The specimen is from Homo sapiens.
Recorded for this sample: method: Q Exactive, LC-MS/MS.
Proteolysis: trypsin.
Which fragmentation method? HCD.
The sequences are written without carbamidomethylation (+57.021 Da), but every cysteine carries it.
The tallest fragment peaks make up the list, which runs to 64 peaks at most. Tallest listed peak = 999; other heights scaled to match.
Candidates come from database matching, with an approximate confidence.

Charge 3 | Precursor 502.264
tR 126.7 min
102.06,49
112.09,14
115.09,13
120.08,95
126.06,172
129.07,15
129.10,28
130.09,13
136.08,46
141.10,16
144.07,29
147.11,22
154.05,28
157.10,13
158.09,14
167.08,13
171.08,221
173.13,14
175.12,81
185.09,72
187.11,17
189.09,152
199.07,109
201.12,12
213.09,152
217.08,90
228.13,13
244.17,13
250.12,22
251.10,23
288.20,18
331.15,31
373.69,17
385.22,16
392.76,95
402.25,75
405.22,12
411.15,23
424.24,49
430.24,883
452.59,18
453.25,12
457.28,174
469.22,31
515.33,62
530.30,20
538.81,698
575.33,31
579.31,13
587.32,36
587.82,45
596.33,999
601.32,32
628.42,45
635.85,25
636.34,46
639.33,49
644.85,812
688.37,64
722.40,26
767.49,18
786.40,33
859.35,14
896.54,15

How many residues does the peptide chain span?
Peptide length = 12 residues.

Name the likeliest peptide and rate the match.
ESPDYERIINLR [very strong]

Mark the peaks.
a_1 (102.06), Imm-R-NH3 (112.09), Imm-Y (136.08), internal SP-CO (157.10), y_1-NH3 (158.09), internal SP-H2O (167.08), y_1 (175.12), internal SP (185.09), a_2 (189.09), b_2-H2O (199.07), internal PD (213.09), b_2 (217.08), internal IN (228.13), y_2 (288.20), y_3-NH3 (385.22), y_6(2+) (392.76), y_3 (402.25), b_4-H2O (411.15), y_10(3+) (430.24), y_7(2+) (457.28), y_4 (515.33), y_8-NH3(2+) (530.30), y_8(2+) (538.81), y_9-H2O(2+) (587.32), y_9-NH3(2+) (587.82), y_9(2+) (596.33), y_5 (628.42), y_10-H2O(2+) (635.85), y_10-NH3(2+) (636.34), y_10(2+) (644.85), y_11(2+) (688.37), y_6-NH3 (767.49), y_7-NH3 (896.54)